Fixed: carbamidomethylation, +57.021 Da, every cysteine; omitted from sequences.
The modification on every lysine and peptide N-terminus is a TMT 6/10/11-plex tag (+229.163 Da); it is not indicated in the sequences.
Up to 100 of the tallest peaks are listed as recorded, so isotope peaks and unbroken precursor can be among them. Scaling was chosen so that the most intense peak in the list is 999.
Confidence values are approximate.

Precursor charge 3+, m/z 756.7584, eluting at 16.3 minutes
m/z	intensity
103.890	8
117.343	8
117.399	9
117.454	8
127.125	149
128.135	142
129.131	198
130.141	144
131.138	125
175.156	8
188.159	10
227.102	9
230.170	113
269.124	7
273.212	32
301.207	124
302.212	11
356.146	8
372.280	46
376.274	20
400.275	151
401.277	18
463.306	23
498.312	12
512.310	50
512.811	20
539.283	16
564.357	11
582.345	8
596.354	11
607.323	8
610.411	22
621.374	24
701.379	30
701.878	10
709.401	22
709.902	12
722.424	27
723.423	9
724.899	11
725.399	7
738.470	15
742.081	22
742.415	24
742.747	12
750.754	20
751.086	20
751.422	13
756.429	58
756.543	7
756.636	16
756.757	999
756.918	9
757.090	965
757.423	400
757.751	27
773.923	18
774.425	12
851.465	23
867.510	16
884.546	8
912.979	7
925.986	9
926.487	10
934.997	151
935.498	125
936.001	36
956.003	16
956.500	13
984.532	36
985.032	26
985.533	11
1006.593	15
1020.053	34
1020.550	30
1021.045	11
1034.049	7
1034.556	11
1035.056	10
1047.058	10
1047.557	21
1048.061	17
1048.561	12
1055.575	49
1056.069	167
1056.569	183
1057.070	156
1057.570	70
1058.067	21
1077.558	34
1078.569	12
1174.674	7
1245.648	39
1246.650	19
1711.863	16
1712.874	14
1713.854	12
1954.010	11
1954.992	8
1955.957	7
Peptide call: AVPLQERPAPEETGTSK, almost certain, 99%
Mods: only the fixed ones
Chemical formula: C93[13C]8H168N24[15N]2O32
Error: +0.3 ppm
Explained intensity: 80%
Cleavages seen: 13 of 16
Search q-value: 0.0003
Protein's organism: Gallus gallus
Matched peaks:
| m/z | ion |
|---|---|
| 127.125 | reporter ion |
| 128.135 | reporter ion |
| 129.131 | reporter ion |
| 130.141 | reporter ion |
| 131.138 | reporter ion |
| 227.102 | int. PE |
| 230.170 | tag ion |
| 273.212 | a1 |
| 301.207 | b1 |
| 302.212 | b1 isotope |
| 356.146 | int. PEE |
| 372.280 | a2 |
| 376.274 | y1 |
| 400.275 | b2 |
| 401.277 | b2 isotope |
| 463.306 | y2 |
| 512.310 | b7 2+ |
| 512.811 | b7 2+ isotope |
| 539.283 | y8 2+ |
| 564.357 | y3 |
| 596.354 | b9 2+ |
| 610.411 | b4 |
| 621.374 | y4 |
| 701.379 | y11 2+ |
| 701.878 | y11 2+ isotope |
| 709.401 | b11 2+ |
| 709.902 | b11 2+ isotope |
| 722.424 | y5 |
| 723.423 | y5 isotope |
| 738.470 | b5 |
| 750.754 | p-H2O 3+ |
| 751.086 | p-H2O 3+ isotope |
| 751.422 | p-H2O 3+ 2nd isotope |
| 756.757 | p 3+ |
| 757.090 | p 3+ isotope |
| 757.423 | p 3+ 2nd isotope |
| 757.751 | p 3+ 3rd isotope |
| 773.923 | b12 2+ |
| 774.425 | b12 2+ isotope |
| 851.465 | y6 |
| 867.510 | b6 |
| 925.986 | y15-H2O 2+ |
| 926.487 | y15-H2O 2+ isotope |
| 934.997 | y15 2+ |
| 935.498 | y15 2+ isotope |
| 936.001 | y15 2+ 2nd isotope |
| 984.532 | y16 2+ |
| 985.032 | y16 2+ isotope |
| 985.533 | y16 2+ 2nd isotope |
| 1006.593 | b7-NH3 |
| 1077.558 | y8 |
| 1078.569 | y8 isotope |
| 1174.674 | b9-NH3 |
| 1245.648 | y10 |
| 1246.650 | y10 isotope |

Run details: The origin of the sample is Gallus gallus. Conditions of this sample: strain: specific-pathogen-free chicken; material: bursa of Fabricius; fraction: 8. Enzymatic digestion was performed using trypsin. MS2 spectra: HCD, acquired on Q Exactive Plus.